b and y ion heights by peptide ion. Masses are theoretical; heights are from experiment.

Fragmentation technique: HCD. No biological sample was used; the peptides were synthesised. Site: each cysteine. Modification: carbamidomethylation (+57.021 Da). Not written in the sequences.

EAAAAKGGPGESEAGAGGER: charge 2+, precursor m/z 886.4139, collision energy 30
272.124	15	b3
343.161	21	b4
414.198	28	b5
617.300	14	y7
656.336	14	b8
679.818	26	y15++
715.337	33	y16++
750.856	16	y17++
786.374	19	y18++
1116.492	35	y12
1173.513	17	y13
1230.535	100	y14
1358.630	17	y15

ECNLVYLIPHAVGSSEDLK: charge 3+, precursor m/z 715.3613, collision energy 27
147.113	6	y1
260.197	13	y2
290.081	14	b2
375.224	2	y3
404.123	9	b3
517.208	12	b4
521.762	12	y10++
570.288	86	y11++
616.276	5	b5
626.830	17	y12++
678.330	2	y6
683.372	20	y13++
735.352	9	y7
764.904	100	y14++
814.438	60	y15++
834.420	6	y8
870.980	12	y16++
892.423	3	b7
905.457	9	y9
928.002	22	y17++
1005.507	3	b8
1042.516	4	y10
1139.569	51	y11

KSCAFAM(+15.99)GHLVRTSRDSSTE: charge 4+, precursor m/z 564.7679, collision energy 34
148.060	100	y1
216.134	7	b2
249.108	13	y2
297.639	4	b5++
333.157	3	b6++
376.165	6	b3
406.675	2	b7++
447.202	27	b4
458.897	2	b12+++
463.236	19	y12+++
482.243	15	y13+++
503.715	5	b9++
519.744	6	y9++
531.255	11	y14+++
554.934	10	y15+++
569.278	18	y10++
594.270	19	b5
603.956	10	y16+++
611.966	5	b16+++
625.820	56	y11++
627.635	9	y17+++
665.308	28	b6
669.988	4	b18+++
680.979	10	y18+++
694.350	37	y12++
703.670	3	b19+++
709.990	20	y19+++
722.861	83	y13++
738.366	4	b13++
796.378	26	y14++
831.897	37	y15++
882.380	3	y8
905.431	26	y16++
940.950	25	y17++

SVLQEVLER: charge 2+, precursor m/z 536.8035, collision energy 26
175.119	8	y1
187.108	100	b2
300.192	20	b3
304.162	10	y2
387.211	10	y6++
417.246	16	y3
443.753	44	y7++
516.314	23	y4
557.293	7	b5
645.357	69	y5
773.415	67	y6
886.499	62	y7